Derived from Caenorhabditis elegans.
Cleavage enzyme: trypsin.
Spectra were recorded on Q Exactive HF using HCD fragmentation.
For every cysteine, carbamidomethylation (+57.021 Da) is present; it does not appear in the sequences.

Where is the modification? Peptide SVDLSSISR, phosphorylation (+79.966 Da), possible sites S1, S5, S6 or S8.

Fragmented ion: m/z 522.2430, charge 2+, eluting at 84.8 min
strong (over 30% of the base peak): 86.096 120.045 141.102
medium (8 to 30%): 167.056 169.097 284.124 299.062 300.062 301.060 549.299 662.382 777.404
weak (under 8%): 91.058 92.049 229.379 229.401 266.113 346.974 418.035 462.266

The peptide is S(ph)VDLSSISR; the site is S1. The signal assigned to y5 at 549.299, y6 at 662.382 and y7 at 777.404 is compatible with S1 and not with S5. With the modification on S1 there is a fit to y5 at 549.299, y6 at 662.382 and y7 at 777.404; with it on S6 there is not. Checked against y5 at 549.299, y6 at 662.382 and y7 at 777.404: S1 fits, no fit for S8.

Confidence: 0.99
Fragment assignments: 86.10 is imm. L/I; 549.30 is y5; 284.12 is b3-H3PO4; 777.40 is y7; 662.38 is y6; 169.10 is b2-H3PO4; 462.27 is y4